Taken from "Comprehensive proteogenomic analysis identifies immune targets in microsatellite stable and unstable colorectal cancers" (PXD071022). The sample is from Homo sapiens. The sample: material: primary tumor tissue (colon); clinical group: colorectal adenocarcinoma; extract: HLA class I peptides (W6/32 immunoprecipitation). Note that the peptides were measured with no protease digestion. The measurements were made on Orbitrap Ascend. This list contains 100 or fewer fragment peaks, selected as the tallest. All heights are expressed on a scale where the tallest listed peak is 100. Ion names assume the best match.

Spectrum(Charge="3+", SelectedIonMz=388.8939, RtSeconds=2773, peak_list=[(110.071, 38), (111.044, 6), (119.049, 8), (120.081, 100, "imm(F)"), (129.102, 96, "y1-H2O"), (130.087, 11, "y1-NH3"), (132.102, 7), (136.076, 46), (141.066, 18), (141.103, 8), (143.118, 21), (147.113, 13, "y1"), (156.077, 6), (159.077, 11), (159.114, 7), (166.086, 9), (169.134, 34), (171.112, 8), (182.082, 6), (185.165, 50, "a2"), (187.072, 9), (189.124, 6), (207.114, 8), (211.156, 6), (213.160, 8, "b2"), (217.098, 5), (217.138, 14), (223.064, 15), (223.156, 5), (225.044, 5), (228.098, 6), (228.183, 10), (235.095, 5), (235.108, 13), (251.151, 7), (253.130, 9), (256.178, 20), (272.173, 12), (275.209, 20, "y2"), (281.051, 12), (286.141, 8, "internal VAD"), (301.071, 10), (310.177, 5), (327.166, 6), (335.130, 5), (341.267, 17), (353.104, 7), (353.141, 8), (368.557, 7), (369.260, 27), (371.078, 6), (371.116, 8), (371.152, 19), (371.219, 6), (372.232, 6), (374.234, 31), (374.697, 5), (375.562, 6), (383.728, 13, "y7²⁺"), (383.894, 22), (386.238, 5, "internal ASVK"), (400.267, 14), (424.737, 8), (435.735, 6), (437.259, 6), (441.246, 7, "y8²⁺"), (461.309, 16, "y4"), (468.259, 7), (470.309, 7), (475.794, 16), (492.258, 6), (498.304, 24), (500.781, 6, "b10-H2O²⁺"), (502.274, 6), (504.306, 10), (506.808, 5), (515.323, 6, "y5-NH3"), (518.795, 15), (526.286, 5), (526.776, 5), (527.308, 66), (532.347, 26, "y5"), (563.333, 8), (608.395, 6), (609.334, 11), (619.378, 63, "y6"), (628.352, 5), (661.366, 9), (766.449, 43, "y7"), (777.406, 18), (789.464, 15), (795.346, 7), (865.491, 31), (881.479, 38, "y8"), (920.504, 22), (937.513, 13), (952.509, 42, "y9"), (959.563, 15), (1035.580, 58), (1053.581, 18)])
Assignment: IVADFSASVKK
Confidence: 99%
Next best: none
Cleavages seen: 8 of 10
Species: Homo sapiens
Observed mass: 1163.660 Da